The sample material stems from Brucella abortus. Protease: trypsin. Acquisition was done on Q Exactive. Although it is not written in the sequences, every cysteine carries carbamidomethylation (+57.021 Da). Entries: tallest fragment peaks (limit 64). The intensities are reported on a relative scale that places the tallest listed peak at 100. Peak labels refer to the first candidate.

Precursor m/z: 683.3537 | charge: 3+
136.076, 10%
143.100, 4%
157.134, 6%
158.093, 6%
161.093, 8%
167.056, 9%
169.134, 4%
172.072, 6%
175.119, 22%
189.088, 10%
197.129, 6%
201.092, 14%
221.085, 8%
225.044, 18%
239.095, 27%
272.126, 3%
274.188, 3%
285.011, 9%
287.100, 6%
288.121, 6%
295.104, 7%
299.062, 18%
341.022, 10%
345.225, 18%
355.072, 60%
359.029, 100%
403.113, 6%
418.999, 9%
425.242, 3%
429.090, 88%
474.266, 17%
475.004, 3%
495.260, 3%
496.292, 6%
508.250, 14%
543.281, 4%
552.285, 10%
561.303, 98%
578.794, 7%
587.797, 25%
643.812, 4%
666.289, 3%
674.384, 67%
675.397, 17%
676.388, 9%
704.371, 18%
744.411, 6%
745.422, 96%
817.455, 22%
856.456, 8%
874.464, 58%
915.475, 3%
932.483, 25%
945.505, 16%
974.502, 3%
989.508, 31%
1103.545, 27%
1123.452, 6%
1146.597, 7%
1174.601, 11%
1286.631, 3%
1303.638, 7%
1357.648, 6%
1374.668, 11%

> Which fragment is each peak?
561.30 (y5) | 745.42 (y7) | 674.38 (y6) | 874.46 (y8) | 989.51 (b9) | 1103.55 (b10) | 587.80 (b11 2+) | 932.48 (b8) | 175.12 (y1) | 817.46 (b7) | 704.37 (b6) | 345.23 (y3) | 474.27 (y4) | 945.51 (y9) | 508.25 (b4) | 1374.67 (b13) | 1174.60 (b11) | 136.08 (Y immonium) | 189.09 (b2) | 552.29 (b10 2+) | 161.09 (a2) | 856.46 (y8-H2O) | 1146.60 (a11) | 1303.64 (b12) | 578.79 (b11-H2O 2+) | 288.12 (internal SEA) | 158.09 (y1-NH3) | 1357.65 (b13-NH3) | 197.13 (internal PV) | 287.10 (internal DGN) | 172.07 (internal GN) | 643.81 (b12-NH3 2+) | 169.13 (internal PV-CO) | 543.28 (y5-H2O) | 274.19 (y2) | 272.13 (internal AEA) | 915.48 (b8-NH3) | 495.26 (b9 2+) | 425.24 (internal PVLD)

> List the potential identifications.
TSYRPVLDGNAEAISEAVR
Posterior probability: 99%

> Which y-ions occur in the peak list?
y1, y2, y3, y4, y5, y6, y7, y8 and y9.